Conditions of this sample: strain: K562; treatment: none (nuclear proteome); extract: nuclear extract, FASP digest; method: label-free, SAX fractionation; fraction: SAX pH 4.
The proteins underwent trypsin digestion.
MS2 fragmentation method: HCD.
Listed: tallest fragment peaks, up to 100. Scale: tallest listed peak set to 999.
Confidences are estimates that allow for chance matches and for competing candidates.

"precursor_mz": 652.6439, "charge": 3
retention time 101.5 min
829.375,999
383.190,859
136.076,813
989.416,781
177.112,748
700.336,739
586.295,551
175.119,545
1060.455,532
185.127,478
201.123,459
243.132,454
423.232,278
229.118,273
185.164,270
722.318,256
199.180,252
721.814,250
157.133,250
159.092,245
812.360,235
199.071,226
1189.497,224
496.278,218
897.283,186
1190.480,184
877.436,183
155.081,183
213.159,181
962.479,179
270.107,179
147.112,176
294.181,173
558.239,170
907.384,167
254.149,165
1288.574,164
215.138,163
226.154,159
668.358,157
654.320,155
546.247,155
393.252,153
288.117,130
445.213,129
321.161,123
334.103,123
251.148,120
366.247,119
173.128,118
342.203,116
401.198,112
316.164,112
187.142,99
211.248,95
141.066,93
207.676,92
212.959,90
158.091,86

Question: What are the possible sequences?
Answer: {"IAESLPGVEAC(+57.02)ENYTFR": "confident"}

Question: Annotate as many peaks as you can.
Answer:
y1+ +R 175.12
y3+ +TF 423.23
y4+ +Y 586.30
y5+ +N 700.34
y6+ +E 829.38
y7+ +C(+57.02) 989.42
y8+ +A 1060.46
y9+ +E 1189.50
y10+ +V 1288.57
y12++ +PG 721.81
b2+ +IA 185.13
b4+ +ES 401.20
b7+ +LPG 668.36
y1-NH3+ 158.09
y6-NH3+ 812.36
b4-H2O+ 383.19
b5-H2O+ 496.28
a2+ 157.13
int. PG 155.08
int. SL-CO 173.13
int. SL 201.12
int. VE 229.12
int. PGV 254.15
int. AES-H2O 270.11
int. AES 288.12
immonium Y 136.08
y12++ iso1 722.32